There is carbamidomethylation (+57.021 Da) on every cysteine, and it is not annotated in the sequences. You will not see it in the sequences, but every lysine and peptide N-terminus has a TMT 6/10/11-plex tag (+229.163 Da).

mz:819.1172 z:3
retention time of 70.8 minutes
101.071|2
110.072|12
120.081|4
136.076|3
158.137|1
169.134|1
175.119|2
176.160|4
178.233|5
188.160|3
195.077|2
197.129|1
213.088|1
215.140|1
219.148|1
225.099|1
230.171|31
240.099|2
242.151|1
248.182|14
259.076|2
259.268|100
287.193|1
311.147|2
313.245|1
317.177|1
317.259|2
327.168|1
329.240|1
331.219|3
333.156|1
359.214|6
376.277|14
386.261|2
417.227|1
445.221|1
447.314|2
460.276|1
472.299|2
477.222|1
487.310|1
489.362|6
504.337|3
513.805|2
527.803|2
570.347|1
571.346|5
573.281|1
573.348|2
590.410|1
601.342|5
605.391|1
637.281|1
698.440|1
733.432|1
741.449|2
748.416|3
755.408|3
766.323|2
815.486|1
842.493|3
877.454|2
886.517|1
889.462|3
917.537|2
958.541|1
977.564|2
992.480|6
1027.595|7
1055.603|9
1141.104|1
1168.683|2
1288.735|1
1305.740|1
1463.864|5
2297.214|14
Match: ELEFEDEKGGSWTLK [secure, 99%]
Modifications: only the fixed ones | Formula: C103[13C]12H178N21[15N]3O34 | Calculated mass: 2454.3251 Da | Matched intensity: 27% | Source protein: Uncharacterized protein YpeP (ypeP, P54164) | Position in protein: 45-59 | Organism: Bacillus subtilis | Order not fixed by the main ion series: E7-K8, G9-W12
Peak assignments: 376.277 (y_1 +K) | 489.362 (y_2 +L) | 590.410 (y_3 +T) | 977.564 (y_7) | 1463.864 (y_9 +EK) | 359.214 (b_1 +E) | 472.299 (b_2 +L) | 601.342 (b_3 +E) | 748.416 (b_4 +F) | 877.454 (b_5 +E) | 992.480 (b_6 +D) | 287.193 (y_3-NH3(2+)) | 331.219 (a_1) | 573.348 (a_3) | 120.081 (imm. F) | 230.171 (intact tag)

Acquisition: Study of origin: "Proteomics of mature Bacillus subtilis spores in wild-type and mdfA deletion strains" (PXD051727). Source organism: Bacillus subtilis PY79. Sample conditions: strain: PY79; material: mature spores; extract: high pH reversed-phase peptide fraction; fraction: 4. enzyme=trypsin. The instrument in this experiment was Orbitrap Fusion.